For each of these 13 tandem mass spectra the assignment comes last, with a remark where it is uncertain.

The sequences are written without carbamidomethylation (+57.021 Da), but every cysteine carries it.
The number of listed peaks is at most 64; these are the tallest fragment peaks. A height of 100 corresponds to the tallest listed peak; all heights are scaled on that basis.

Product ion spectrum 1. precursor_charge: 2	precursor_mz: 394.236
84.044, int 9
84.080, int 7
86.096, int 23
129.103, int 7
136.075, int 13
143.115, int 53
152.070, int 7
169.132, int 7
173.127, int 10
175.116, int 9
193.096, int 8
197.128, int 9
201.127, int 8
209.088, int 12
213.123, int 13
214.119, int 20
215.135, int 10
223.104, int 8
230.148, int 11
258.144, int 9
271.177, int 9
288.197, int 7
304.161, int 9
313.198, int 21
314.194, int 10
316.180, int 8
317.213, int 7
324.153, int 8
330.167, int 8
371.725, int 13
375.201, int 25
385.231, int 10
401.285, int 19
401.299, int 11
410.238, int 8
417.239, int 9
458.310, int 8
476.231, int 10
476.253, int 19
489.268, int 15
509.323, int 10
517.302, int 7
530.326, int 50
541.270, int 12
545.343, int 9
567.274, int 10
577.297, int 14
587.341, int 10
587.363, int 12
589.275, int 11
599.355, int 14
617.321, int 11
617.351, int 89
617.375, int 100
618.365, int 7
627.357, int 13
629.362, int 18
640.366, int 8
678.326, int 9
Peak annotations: 175.116 (y1 +R); 288.197 (y2 +L); 417.239 (y3 +E); 530.326 (y4 +L); 617.351 (y5 +S); 258.144 (b3 +VAS); 271.177 (y2-NH3); 143.115 (a2); 230.148 (a3); 385.231 (p-H2O^2); 84.044 (E-H2O immonium); 86.096 (L/I immonium)
Proposed peptides:
1) VASLELR	tentative

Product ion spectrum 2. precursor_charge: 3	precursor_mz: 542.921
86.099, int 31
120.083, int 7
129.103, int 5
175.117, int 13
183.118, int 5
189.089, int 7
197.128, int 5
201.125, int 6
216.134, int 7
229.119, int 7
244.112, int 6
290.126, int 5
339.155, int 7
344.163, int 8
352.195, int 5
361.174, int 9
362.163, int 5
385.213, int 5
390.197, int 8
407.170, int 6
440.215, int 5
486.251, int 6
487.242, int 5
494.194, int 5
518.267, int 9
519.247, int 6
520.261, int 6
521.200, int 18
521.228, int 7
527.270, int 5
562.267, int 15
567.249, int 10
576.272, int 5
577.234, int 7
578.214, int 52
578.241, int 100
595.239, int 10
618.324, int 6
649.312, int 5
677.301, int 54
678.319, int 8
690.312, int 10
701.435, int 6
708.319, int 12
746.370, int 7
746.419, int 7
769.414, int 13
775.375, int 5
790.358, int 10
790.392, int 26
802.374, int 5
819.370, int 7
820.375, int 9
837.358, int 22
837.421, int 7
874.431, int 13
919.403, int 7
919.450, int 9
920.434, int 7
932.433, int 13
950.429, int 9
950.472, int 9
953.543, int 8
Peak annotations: 175.117 (y1 +R); 578.241 (y5); 677.301 (y6 +V); 339.155 (y6^2); 790.392 (y7 +I); 189.089 (b2 +TS); 595.239 (b5 +YGW); 950.472 (b8 +IEI); 344.163 (y3-NH3); 577.234 (b5-H2O); 690.312 (b6-H2O); 819.370 (b7-H2O); 932.433 (b8-H2O); 407.170 (int YGW); 86.099 (L/I immonium)
Proposed peptides:
1) TSYGWIEIVGCADR	good

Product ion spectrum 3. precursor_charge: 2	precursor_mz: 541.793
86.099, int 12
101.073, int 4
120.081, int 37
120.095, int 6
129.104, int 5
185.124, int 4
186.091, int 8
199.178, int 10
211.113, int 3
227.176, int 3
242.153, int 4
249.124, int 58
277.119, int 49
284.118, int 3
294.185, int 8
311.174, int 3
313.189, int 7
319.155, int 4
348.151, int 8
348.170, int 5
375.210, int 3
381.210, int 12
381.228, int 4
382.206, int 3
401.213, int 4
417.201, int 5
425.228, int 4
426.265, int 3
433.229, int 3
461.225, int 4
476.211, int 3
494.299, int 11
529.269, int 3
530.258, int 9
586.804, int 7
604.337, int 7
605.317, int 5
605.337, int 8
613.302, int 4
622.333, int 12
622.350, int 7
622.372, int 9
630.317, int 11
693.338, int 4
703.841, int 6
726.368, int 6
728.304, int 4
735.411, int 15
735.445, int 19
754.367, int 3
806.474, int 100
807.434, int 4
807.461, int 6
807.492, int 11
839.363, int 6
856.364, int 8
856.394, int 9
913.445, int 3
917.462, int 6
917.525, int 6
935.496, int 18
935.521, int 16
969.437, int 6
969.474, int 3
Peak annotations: 294.185 (y2 +FK); 381.210 (y3 +S); 494.299 (y4 +L); 622.350 (y5 +Q); 735.445 (y6 +L); 806.474 (y7 +A); 935.521 (y8 +E); 277.119 (b2 +FE); 348.151 (b3 +A); 129.104 (y1-H2O); 604.337 (y5-H2O); 605.337 (y5-NH3); 917.525 (y8-H2O); 249.124 (a2); 313.189 (int ALQ); 86.099 (L/I immonium); 120.081 (F immonium)
Proposed peptides:
1) FEALQLSFK	firm

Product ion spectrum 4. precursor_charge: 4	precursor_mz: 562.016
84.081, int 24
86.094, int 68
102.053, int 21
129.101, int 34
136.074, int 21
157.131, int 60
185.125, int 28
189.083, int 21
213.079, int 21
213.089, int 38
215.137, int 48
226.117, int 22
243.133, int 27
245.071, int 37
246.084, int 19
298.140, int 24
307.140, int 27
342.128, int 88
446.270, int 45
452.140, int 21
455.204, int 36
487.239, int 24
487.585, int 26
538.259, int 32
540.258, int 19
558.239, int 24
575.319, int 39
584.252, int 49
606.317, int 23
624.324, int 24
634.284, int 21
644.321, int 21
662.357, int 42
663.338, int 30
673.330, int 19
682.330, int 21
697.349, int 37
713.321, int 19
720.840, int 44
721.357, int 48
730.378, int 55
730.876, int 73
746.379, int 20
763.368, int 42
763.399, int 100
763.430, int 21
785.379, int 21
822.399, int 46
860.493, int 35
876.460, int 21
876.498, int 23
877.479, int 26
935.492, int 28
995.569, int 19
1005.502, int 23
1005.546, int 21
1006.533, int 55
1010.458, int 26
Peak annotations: 446.270 (y4); 575.319 (y5 +E); 662.357 (y6 +S); 763.399 (y7 +T); 1005.502 (y9 +EI); 624.324 (y11^2 +EI); 730.378 (y13^2 +PD); 487.239 (y13^3); 185.125 (b2 +AI); 558.239 (b5 +EDE); 129.101 (y1-H2O); 746.379 (y7-NH3); 673.330 (y12-NH3^2); 721.357 (y13-H2O^2); 157.131 (a2); 342.128 (int PDE); 584.252 (int PDEIE); 84.081 (K-NH3 immonium); 86.094 (L/I immonium); 730.876 (y13^2 M+1)
Proposed peptides:
1) AIEDEGGNPDEIEITSEGNKK	good

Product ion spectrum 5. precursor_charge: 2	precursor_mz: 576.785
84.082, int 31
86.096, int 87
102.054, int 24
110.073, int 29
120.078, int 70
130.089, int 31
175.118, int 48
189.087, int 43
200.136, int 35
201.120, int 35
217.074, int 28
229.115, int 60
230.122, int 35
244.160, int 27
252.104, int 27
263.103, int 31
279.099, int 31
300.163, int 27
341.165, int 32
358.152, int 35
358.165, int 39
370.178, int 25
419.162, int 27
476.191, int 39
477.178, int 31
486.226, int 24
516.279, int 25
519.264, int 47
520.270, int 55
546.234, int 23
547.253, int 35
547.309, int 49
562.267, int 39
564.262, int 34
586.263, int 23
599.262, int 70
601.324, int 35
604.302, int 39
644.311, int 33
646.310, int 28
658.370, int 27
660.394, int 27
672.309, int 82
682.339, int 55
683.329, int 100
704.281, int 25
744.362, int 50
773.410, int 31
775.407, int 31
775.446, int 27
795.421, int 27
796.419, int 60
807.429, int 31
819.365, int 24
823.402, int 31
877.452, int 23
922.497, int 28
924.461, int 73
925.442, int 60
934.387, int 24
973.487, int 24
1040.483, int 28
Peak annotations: 175.118 (y1 +R); 519.264 (y4 +GTW); 682.339 (y5 +Y); 795.421 (y6 +L); 924.461 (y7 +E); 229.115 (b2 +LD); 358.165 (b3 +E); 201.120 (a2); 86.096 (L/I immonium); 102.054 (E immonium)
Proposed peptides:
1) LDELYGTWR	firm

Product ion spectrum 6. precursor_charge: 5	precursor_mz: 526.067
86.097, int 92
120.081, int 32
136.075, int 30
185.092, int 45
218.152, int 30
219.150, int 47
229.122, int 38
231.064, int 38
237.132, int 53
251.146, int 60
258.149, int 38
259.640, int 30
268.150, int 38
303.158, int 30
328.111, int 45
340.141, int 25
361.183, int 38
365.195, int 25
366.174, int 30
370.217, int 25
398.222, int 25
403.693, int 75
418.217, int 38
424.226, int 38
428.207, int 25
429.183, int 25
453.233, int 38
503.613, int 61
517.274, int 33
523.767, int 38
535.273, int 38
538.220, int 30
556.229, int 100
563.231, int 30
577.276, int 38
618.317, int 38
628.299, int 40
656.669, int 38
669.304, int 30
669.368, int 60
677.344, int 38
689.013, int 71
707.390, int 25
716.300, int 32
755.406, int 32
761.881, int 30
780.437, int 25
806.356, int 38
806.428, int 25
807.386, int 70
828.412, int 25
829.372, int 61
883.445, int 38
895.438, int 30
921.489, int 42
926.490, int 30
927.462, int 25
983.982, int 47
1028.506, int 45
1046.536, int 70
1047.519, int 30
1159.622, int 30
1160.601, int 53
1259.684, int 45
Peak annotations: 218.152 (y2 +AK); 669.368 (y6); 1046.536 (y9 +YDV); 523.767 (y9^2); 1159.622 (y10 +I); 503.613 (y13^3 +LHV); 926.490 (y16^2 +DLD); 983.982 (y17^2 +D); 361.183 (b3 +VFN); 1028.506 (y9-H2O); 219.150 (a2); 365.195 (int HNI); 556.229 (int PDDLD); 86.097 (L/I immonium); 120.081 (F immonium); 136.075 (Y immonium)
Proposed peptides:
1) VFNTTPDDLDLHVIYDVSHNIAK	good

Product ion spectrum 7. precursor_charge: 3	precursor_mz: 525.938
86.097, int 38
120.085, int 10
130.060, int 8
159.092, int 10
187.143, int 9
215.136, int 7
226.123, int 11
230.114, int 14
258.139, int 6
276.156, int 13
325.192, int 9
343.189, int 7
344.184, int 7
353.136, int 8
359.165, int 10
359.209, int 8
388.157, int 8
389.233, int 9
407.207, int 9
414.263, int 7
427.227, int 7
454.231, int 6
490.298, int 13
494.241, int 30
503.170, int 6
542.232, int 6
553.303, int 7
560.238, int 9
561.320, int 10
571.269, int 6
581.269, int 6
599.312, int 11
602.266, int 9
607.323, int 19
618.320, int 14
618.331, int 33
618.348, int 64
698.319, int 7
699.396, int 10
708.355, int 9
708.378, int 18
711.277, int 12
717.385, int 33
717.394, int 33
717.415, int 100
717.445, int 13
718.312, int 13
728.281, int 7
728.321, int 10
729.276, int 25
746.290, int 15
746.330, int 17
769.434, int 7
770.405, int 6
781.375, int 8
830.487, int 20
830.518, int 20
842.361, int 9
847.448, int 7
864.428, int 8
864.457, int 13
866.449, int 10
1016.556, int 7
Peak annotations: 276.156 (y2 +EK); 389.233 (y3 +L); 561.320 (y5 +AT); 618.348 (y6 +G); 717.415 (y7 +V); 359.209 (y7^2); 830.487 (y8 +I); 560.238 (b6); 699.396 (y7-H2O); 226.123 (b3-H2O); 729.276 (b7-NH3); 842.361 (b8-NH3); 230.114 (int GAT); 344.184 (int TLE); 86.097 (L/I immonium); 159.092 (W immonium)
Proposed peptides:
1) GSVDSNWIVGATLEK	good

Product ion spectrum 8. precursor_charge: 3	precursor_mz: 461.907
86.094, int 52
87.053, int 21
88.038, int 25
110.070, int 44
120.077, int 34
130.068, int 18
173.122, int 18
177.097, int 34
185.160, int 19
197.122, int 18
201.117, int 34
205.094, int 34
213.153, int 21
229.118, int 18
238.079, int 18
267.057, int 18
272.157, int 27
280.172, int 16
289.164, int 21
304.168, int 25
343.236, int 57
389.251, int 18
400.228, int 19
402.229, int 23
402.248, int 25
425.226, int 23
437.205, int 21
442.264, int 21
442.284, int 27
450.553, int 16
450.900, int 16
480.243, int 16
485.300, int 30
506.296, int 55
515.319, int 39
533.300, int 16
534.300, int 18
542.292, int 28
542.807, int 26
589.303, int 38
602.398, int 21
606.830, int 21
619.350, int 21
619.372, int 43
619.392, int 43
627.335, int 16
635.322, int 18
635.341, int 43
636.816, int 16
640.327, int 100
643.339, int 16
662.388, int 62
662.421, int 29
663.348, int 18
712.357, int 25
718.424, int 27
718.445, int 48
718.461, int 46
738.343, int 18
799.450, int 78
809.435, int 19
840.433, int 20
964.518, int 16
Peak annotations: 289.164 (y2 +NR); 402.248 (y3 +L); 662.388 (y5 +FL); 799.450 (y6 +H); 400.228 (y6^2); 606.830 (y10^2); 635.341 (y11^2 +G); 86.094 (L/I immonium); 110.070 (H immonium)
Proposed peptides:
1) NGENGIHFLLNR	firm

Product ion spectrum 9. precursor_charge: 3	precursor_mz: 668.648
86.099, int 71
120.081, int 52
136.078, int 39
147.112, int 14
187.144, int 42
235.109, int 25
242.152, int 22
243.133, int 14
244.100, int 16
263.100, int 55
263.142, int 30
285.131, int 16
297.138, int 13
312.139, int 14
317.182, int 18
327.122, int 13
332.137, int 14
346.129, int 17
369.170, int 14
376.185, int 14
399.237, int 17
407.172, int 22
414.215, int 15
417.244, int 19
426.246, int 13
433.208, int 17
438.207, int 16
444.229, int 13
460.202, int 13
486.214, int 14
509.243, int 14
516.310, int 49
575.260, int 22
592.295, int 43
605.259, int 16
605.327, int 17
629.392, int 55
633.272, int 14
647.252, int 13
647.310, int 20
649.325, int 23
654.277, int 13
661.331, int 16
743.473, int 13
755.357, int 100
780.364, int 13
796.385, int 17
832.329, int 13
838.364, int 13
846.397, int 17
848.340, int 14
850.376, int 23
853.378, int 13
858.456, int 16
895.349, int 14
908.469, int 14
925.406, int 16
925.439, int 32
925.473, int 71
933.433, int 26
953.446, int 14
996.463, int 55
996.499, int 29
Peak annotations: 147.112 (y1 +K); 592.295 (y5); 755.357 (y6 +Y); 925.473 (y8 +GI); 996.499 (y9 +A); 263.100 (b2 +DF); 376.185 (b3 +L); 895.349 (b8); 575.260 (y5-NH3); 369.170 (y6-H2O^2); 235.109 (a2); 242.152 (int IAG); 86.099 (L/I immonium); 120.081 (F immonium); 136.078 (Y immonium)
Proposed peptides:
1) DFLQGSSCIAGIYNETTK	good

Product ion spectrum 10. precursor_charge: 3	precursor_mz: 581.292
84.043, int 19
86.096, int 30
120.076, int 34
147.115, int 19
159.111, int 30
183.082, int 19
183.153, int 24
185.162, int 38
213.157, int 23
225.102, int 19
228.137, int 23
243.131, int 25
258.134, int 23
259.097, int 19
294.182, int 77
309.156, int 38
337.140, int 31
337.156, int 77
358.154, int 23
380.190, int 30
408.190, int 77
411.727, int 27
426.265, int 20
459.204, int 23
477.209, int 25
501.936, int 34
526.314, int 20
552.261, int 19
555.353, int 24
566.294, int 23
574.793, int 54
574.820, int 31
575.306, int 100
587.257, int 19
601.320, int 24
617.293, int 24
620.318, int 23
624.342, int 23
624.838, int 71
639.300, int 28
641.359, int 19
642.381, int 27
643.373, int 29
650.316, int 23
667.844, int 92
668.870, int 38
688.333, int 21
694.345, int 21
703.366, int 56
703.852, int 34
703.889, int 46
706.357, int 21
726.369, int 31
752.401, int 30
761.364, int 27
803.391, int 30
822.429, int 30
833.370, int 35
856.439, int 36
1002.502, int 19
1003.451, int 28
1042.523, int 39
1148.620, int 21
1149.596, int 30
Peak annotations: 147.115 (y1 +K); 294.182 (y2 +F); 552.261 (y4 +EE); 574.793 (y9^2); 624.342 (y10^2 +V); 667.844 (y11^2 +S); 703.366 (y12^2 +A); 337.156 (b4); 408.190 (b5 +A); 566.294 (y9-NH3^2); 477.209 (b6-H2O); 309.156 (a4); 86.096 (L/I immonium)
Proposed peptides:
1) (-17.03)-QAGPASVPLRTEEEFK	good

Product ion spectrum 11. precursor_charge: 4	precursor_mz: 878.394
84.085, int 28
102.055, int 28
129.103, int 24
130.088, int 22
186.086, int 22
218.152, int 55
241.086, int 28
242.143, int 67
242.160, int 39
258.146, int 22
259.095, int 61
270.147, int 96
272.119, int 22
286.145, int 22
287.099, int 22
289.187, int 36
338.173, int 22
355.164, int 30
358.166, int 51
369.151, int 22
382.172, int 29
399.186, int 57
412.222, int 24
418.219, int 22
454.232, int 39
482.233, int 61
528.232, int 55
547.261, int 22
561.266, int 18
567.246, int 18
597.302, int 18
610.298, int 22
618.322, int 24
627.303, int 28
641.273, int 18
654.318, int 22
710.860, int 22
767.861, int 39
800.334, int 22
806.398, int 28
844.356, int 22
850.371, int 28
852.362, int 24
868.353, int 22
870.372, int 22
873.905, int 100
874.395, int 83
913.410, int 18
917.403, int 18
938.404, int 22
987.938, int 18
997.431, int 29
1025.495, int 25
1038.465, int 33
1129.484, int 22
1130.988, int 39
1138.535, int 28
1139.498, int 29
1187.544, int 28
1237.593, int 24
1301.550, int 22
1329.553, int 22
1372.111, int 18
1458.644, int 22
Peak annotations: 218.152 (y2 +AK); 289.187 (y3 +A); 618.322 (y6 +AEE); 806.398 (y8 +ST); 767.861 (y15^2); 873.905 (y17^2 +PD); 987.938 (y19^2 +LD); 1130.988 (y22^2 +NGD); 1187.544 (y23^2 +L); 938.404 (y28^3); 270.147 (b3 +(+42.01)-AGV); 399.186 (b4 +E); 528.232 (b5 +E); 627.303 (b6 +V); 913.410 (b10); 129.103 (y1-H2O); 130.088 (y1-NH3); 874.395 (b18-NH3^2); 287.099 (int NGD); 358.166 (int VEE); 369.151 (int SGSH); 102.055 (E immonium)
Proposed peptides:
1) (+42.01)-AGVEEVAASGSHLNGDLDPDDREEGAASTAEEAAK	good

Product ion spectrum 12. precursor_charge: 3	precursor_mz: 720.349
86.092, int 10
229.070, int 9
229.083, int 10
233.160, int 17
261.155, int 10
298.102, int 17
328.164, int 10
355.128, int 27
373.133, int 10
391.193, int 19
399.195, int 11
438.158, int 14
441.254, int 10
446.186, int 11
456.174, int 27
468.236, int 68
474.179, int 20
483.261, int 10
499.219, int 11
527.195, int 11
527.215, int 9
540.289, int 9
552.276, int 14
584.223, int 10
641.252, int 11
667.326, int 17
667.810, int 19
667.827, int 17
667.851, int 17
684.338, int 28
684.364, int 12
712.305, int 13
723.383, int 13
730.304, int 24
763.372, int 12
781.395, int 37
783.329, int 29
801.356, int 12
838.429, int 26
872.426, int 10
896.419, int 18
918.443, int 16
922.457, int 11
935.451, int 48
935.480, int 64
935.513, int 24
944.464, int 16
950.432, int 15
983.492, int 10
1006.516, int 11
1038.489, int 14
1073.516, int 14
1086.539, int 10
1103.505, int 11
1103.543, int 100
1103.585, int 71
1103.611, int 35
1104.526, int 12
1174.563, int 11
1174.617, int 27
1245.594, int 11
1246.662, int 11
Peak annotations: 483.261 (y5); 540.289 (y6 +G); 684.338 (y8 +GS); 781.395 (y9 +P); 838.429 (y10 +G); 935.480 (y11 +P); 468.236 (y11^2); 1006.516 (y12 +A); 1103.543 (y13 +P); 552.276 (y13^2); 1174.617 (y14 +A); 922.457 (y23^2); 229.083 (b2 +(+42.01)-AD); 373.133 (b4 +SG); 474.179 (b5 +T); 730.304 (b9); 667.326 (y8-NH3); 763.372 (y9-H2O); 918.443 (y11-NH3); 1086.539 (y13-NH3); 298.102 (b3-H2O); 355.128 (b4-H2O); 456.174 (b5-H2O); 527.215 (b6-H2O); 584.223 (b7-H2O); 641.252 (b8-H2O); 783.329 (b10-H2O); 896.419 (b11-H2O); 1038.489 (b13-H2O); 446.186 (a5)
Proposed peptides:
1) (+42.01)-ADSGTAGGAALAAPAPGPGSGGPGPR	firm

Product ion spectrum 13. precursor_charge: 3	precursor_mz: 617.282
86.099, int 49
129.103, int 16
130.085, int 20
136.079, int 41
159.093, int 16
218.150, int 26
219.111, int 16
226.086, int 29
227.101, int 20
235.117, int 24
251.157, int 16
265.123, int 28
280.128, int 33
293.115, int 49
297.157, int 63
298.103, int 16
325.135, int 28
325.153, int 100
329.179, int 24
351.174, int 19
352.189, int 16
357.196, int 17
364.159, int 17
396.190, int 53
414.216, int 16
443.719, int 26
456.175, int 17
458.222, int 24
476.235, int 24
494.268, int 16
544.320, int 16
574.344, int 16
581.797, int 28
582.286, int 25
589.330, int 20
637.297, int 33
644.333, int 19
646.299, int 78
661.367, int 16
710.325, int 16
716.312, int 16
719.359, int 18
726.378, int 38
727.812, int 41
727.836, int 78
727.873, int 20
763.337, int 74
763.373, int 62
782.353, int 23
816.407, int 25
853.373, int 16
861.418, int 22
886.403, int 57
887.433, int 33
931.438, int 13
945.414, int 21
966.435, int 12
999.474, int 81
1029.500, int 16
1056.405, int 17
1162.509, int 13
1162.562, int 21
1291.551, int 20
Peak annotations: 218.150 (y2 +AK); 476.235 (y4 +EE); 589.330 (y5 +L); 726.378 (y6 +H); 886.403 (y7 +C); 999.474 (y8 +L); 1162.562 (y9 +Y); 646.299 (y10^2 +E); 727.836 (y11^2 +Y); 226.086 (b2 +(-17.03)-QN); 325.153 (b3 +V); 396.190 (b4 +A); 129.103 (y1-H2O); 130.085 (y1-NH3); 329.179 (y3-H2O); 458.222 (y4-H2O); 637.297 (y10-H2O^2); 297.157 (a3); 293.115 (int YE); 456.175 (int YEY); 86.099 (L/I immonium); 136.079 (Y immonium)
Proposed peptides:
1) (-17.03)-QNVAYEYLCHLEEAK	firm

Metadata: The origin of the sample is Homo sapiens. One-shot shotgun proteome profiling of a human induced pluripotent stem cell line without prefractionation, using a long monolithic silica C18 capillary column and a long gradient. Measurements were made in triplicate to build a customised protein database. Tryptic digest of 4 µg cell lysate injected directly onto a 2 m, 100 µm i.d. monolithic silica C18 capillary column; 8 h gradient at 500 nL/min; TripleTOF 5600. The digestion used trypsin. The peptides were measured on TripleTOF 5600.